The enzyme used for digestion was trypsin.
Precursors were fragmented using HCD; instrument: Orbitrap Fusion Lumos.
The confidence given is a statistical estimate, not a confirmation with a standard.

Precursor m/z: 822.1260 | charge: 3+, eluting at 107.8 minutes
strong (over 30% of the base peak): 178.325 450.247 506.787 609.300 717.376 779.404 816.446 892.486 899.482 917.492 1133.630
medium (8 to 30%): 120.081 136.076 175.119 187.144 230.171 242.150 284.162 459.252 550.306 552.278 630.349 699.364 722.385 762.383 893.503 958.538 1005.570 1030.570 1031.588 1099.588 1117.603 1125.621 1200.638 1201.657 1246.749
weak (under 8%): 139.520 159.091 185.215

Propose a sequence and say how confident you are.
(tmt)-VWDSVTLSTLQIIGLGTFER
Assignment confidence: secure

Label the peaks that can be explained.
immonium F 120.081; immonium W 159.091; y1 175.119; tag ion 230.171; LQ internal 242.150; y4 552.278; y5 609.300; b3 630.349; b4-H2O 699.364; b4 717.376; y6 722.385; y7-NH3 762.383; y7 779.404; b5 816.446; y8 892.486; b6-H2O 899.482; b6 917.492; y9 1005.570; b7 1030.570; b8-H2O 1099.588; b8 1117.603; y10 1133.630; b9-H2O 1200.638

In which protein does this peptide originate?
Echinoderm microtubule-associated protein-like 4 (EML4, Q9HC35), residues 345 to 364.